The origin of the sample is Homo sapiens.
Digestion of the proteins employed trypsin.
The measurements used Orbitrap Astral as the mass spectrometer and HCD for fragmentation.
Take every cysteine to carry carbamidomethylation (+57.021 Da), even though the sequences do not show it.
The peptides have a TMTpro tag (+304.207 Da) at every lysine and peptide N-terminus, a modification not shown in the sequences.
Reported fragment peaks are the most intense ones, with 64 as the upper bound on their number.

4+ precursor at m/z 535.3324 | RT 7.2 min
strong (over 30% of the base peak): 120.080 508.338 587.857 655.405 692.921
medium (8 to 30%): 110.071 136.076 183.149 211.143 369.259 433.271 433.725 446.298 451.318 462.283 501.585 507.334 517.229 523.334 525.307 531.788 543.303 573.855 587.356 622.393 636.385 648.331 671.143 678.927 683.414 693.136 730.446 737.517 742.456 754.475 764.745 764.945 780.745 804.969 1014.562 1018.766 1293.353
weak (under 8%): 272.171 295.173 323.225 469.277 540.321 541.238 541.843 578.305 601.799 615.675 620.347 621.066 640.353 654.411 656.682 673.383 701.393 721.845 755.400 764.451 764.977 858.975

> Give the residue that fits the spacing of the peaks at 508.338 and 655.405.
Gap of 147.067 observed, consistent with residue mass 147.068 for phenylalanine (F).

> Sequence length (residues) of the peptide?
The peptide has 12 residues.

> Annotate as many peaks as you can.
451.318 [y1 +K] | 508.338 [y2 +G] | 655.405 [y3 +F] | 754.475 [y4 +V] | 701.393 [y11^2] | 737.517 [b1 +K] | 369.259 [b1^2] | 446.298 [b3^2 +PG] | 523.334 [b5^2 +PG] | 587.857 [b6^2 +E] | 636.385 [b7^2 +P] | 692.921 [b8^2 +L] | 742.456 [b9^2 +V] | 183.149 [internal PL-28] | 211.143 [internal PL] | 120.080 [F immonium]

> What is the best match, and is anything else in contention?
KPGPGEPLVFGK
Match probability: 99%
Competing matches: -